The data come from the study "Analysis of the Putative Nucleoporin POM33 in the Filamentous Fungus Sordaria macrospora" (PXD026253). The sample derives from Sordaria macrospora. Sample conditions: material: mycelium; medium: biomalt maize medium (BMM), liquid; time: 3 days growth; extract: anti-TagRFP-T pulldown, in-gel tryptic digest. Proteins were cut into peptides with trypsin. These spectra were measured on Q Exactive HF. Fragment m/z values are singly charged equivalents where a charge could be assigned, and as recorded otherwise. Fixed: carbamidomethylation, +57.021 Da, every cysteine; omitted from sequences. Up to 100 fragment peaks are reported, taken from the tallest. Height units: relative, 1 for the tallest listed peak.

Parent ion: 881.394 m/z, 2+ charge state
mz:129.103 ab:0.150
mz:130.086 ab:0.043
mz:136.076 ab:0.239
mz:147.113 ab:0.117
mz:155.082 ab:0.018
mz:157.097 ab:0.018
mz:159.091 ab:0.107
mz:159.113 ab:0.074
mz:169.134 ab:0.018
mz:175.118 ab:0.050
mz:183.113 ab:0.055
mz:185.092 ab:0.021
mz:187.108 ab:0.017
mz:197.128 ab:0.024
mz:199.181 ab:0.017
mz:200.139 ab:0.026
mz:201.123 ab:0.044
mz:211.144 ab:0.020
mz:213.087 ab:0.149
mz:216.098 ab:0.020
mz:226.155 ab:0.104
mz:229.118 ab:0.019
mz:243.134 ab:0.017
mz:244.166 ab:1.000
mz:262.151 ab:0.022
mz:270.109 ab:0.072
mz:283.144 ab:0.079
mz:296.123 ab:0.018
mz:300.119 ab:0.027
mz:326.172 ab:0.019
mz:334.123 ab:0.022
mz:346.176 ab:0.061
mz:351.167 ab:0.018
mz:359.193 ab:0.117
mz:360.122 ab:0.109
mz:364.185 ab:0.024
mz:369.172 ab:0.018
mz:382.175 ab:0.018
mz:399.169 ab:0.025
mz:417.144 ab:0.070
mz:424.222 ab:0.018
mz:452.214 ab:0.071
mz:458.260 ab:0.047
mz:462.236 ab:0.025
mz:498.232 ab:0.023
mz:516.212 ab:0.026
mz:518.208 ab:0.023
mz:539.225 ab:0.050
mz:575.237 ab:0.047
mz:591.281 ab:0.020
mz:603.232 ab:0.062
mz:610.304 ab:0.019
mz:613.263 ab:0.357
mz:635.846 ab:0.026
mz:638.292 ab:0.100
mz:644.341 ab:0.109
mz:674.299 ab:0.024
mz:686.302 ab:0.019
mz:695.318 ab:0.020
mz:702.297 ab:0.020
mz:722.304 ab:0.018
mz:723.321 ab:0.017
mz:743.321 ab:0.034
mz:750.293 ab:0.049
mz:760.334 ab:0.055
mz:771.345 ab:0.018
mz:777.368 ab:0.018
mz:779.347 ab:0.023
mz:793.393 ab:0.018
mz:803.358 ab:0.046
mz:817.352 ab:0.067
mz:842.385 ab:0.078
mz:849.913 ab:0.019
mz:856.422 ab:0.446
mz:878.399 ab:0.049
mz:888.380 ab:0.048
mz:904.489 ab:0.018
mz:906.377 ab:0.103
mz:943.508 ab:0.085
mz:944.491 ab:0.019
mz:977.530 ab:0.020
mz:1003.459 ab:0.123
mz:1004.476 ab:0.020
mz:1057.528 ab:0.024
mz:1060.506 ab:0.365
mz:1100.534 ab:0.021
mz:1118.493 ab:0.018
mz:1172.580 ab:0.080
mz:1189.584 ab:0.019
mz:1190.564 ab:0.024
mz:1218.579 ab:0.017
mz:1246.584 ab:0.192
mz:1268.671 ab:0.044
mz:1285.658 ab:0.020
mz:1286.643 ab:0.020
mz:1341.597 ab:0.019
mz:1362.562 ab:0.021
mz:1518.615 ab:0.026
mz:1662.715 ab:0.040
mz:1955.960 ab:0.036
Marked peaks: 244.17 [y2], 856.42 [y7], 1060.51 [y9], 613.26 [int PDWVD], 1246.58 [y10], 129.10 [a2], 213.09 [int PD], 147.11 [y1], 359.19 [y3], 644.34 [y5], 360.12 [int PDM[+15.9949]], 159.09 [imm W], 226.16 [a3], 906.38 [b8], 638.29 [b6-CH4SO], 842.39 [b8-CH4SO], 270.11 [int GPD], 452.21 [b5-CH4SO], 417.14 [int GPDM[+15.9949]], 750.29 [int PDM[+15.9949]WGF], 888.38 [b8-H2O], 458.26 [y4], 803.36 [y13++], 130.09 [y1-NH3], 1662.72 [y14], 1518.62 [b13], 516.21 [b5], 399.17 [int PDW], 674.30 [a6], 498.23 [int PDWV], 334.12 [int M[+15.9949]W], 185.09 [int PD-CO], 702.30 [b6], 695.32 [b7-CH4SO], 369.17 [b4], 157.10 [b2], 351.17 [b4-H2O], 155.08 [int GP]
Possible sequences: {"VGPDM[+15.9949]WGFPDWVDPK": 0.90}
Monoisotopic mass: 1760.7868 Da | Bonds covered: 11 of 14 | Source protein: Uncharacterized protein (SMACR_02037, A0A8S8ZXK6) | Taxon: Sordaria macrospora | Order taken from the database: P3-D4, G7-F8, P9-D10